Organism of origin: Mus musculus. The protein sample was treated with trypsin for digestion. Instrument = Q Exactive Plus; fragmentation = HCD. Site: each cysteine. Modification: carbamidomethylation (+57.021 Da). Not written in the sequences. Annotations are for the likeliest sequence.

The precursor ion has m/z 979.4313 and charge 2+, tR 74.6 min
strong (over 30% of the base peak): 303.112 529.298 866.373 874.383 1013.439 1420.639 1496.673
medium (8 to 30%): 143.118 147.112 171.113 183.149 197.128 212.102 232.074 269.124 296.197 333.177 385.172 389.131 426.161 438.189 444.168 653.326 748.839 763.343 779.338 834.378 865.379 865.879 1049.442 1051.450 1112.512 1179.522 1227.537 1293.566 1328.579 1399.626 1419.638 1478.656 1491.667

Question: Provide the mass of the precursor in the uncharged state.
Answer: Computed: 1956.848 Da. Method: (m/z − 1.00728) × 2.

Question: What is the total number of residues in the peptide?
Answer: Residues: 19.

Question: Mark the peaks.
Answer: y1 147.112, y3 333.177, internal-PATD 385.172, b5-H2O 444.168, y14++ 748.839, y7 779.338, y8 866.373, y9 1013.439, y10 1112.512, b12 1179.522, y11 1227.537, y12 1328.579, y13 1399.626, y14 1496.673

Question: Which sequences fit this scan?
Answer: GSSETPATDVFSSTEEGEK
Estimated confidence: 99%

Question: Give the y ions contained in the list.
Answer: y1, y3, y7, y8, y9, y10, y11, y12, y13 and y14.

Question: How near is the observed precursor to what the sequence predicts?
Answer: Compared with the calculated m/z (979.4291), the error amounts to +2.3 ppm.